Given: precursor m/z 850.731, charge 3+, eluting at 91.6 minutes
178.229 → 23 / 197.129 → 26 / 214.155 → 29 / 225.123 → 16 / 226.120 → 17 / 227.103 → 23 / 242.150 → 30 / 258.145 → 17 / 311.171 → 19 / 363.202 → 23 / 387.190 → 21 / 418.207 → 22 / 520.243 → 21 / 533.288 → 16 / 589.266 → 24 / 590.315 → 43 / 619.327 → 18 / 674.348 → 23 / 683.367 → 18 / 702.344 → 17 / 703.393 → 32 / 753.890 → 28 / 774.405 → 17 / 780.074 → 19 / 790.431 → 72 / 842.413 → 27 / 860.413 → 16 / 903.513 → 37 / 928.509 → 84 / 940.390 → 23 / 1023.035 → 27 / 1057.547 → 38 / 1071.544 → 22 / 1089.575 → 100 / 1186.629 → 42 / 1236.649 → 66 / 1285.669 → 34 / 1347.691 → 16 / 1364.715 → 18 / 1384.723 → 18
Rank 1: QLS[Phospho]PES[Phospho]LGTLQFGELSLGKEEK
Certainty: favoured, 80%
Other possibilities: QLS[Phospho]PESLGT[Phospho]LQFGELSLGKEEK [outside chance, 10%]
Protein match: Microtubule-associated protein 1A (Map1a, Q9QYR6); Position in protein: 1203-1224; Observed mass: 2549.171 Da
Assignments (best match):
178.229 → 23 ? / 197.129 → 26 ? / 214.155 → 29 a2 / 225.123 → 16 b2-NH3 / 226.120 → 17 ? / 227.103 → 23 internal PE / 242.150 → 30 b2 / 258.145 → 17 y2-H2O / 311.171 → 19 b3-H3PO4 / 363.202 → 23 ? / 387.190 → 21 y3-H2O / 418.207 → 22 ? / 520.243 → 21 ? / 533.288 → 16 y4 / 589.266 → 24 ? / 590.315 → 43 y5 / 619.327 → 18 ? / 674.348 → 23 y12-NH3^2 / 683.367 → 18 ? / 702.344 → 17 ? / 703.393 → 32 y6 / 753.890 → 28 ? / 774.405 → 17 ? / 780.074 → 19 ? / 790.431 → 72 y7 / 842.413 → 27 ? / 860.413 → 16 ? / 903.513 → 37 y8 / 928.509 → 84 ? / 940.390 → 23 ? / 1023.035 → 27 ? / 1057.547 → 38 ? / 1071.544 → 22 ? / 1089.575 → 100 y10 / 1186.629 → 42 ? / 1236.649 → 66 y11 / 1285.669 → 34 ? / 1347.691 → 16 y12-NH3 / 1364.715 → 18 y12 / 1384.723 → 18 ?
Probably co-isolated: AVFVDLEPTVIDEVR (2+), giving 774.405 -> b7; 928.509 -> y8; 1057.547 -> y9; 1285.669 -> y11; 1384.723 -> y12

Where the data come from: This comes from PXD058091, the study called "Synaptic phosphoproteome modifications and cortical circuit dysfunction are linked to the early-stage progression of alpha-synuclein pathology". The sample material stems from Mus musculus. Conditions of this sample: strain: C57; material: sensorimotor cortex homogenate; treatment: monomeric alpha-synuclein (control); time: 3 months post-injection; extract: phosphopeptide enrichment (PolyMAC). Proteolysis was carried out with trypsin. Spectra from Orbitrap Fusion Lumos, fragmentation method HCD.